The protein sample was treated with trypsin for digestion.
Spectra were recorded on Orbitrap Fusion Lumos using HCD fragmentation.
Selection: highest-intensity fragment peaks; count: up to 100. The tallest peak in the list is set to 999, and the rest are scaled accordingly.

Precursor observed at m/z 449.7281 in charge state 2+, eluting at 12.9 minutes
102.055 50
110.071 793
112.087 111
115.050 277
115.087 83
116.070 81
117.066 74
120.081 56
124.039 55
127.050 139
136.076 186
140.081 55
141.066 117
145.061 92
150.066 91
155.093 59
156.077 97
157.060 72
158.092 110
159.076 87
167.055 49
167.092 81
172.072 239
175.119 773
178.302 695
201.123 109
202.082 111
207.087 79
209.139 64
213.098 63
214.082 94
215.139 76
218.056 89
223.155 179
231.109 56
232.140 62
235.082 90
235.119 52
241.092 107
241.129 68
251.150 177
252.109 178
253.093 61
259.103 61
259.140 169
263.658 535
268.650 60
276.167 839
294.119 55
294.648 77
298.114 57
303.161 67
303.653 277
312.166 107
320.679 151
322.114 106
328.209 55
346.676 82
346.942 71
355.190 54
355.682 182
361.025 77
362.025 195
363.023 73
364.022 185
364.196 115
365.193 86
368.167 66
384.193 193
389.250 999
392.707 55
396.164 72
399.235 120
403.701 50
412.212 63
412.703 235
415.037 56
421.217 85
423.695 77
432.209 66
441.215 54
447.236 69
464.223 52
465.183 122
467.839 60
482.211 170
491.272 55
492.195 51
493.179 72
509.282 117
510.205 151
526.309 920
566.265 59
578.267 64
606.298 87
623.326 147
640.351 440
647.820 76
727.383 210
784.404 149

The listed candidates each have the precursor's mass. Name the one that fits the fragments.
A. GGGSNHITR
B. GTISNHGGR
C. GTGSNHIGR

(A)

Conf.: 0.99
Fragment ions: y3 = 389.250; y4 = 526.309; y2 = 276.167; immonium H = 110.071; y1 = 175.119; y4²⁺ = 263.658; y5 = 640.351; b2 = 115.050; b3 = 172.072; y8-NH3²⁺ = 412.703; y6 = 727.383; y7-NH3²⁺ = 384.193; y6-NH3²⁺ = 355.682; internal-HI-CO = 223.155; internal-NH = 252.109; internal-HI = 251.150; a6 = 482.211; y2-NH3 = 259.140; y5²⁺ = 320.679; b6 = 510.205; y7 = 784.404; y5-NH3 = 623.326; internal-GS-H2O = 127.050; y4-NH3 = 509.282; y6²⁺ = 364.196; immonium R-NH3 = 112.087; internal-SN = 202.082; y1-NH3 = 158.092; b4-H2O = 241.092; y5-NH3²⁺ = 312.166; internal-GS = 145.061; internal-NHI = 365.193; y8²⁺ = 421.217; internal-IT = 215.139; internal-GS-CO = 117.066; internal-GSNH = 396.164; b6-NH3 = 493.179; y8-H2O²⁺ = 412.212; b4 = 259.103; a4 = 231.109; y7²⁺ = 392.707; precursor-NH3²⁺ = 441.215; y6-H2O²⁺ = 355.190; b6-H2O = 492.195